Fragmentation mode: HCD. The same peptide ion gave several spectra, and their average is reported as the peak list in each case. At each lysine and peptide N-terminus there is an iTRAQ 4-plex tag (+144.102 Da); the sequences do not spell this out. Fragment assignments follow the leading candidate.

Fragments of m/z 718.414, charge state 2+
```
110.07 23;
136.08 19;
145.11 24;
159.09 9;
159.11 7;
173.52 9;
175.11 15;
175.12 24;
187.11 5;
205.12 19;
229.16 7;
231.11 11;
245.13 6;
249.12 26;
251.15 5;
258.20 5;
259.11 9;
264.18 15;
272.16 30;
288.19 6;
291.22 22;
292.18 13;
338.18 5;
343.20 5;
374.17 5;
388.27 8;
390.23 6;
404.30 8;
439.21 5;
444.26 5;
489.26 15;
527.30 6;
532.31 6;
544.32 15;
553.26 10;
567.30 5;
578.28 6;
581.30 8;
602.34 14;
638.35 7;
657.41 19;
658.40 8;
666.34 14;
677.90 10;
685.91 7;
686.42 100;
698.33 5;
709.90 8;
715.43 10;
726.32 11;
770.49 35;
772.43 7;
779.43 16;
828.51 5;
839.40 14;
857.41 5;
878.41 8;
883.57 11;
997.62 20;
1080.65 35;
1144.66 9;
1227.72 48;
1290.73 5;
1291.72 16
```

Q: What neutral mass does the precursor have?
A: Neutral mass = 2 × (m/z − 1.00728) = 1434.813 Da.

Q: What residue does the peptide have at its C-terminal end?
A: Arginine [R].

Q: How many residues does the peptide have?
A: A total of 10 residues.

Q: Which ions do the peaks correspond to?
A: 175.12 [y1 +R], 544.32 [y4 +QQL], 657.41 [y5 +I], 770.49 [y6 +L], 883.57 [y7 +I], 997.62 [y8 +N], 1144.66 [y9 +M(+15.99)], 292.18 [b1 +F], 439.21 [b2 +M(+15.99)], 553.26 [b3 +N], 666.34 [b4 +I], 779.43 [b5 +L], 527.30 [y4-17], 1080.65 [y9-64], 489.26 [b3-64], 602.34 [b4-64], 715.43 [b5-64], 828.51 [b6-64], 264.18 [a1], 638.35 [a4], 686.42 [p-64^2+], 709.90 [p-17^2+], 145.11 [intact tag]

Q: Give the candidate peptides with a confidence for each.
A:
  FM(+15.99)NILIQQLR (very strong)

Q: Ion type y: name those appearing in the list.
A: y1, y4, y5, y6, y7, y8 and y9.

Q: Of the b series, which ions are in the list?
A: b1, b2, b3, b4 and b5.

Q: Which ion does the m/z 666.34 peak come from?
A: The ion b4 gives the peak at m/z 666.34; it corresponds to the first 4 residues (FMNI), charge 1+.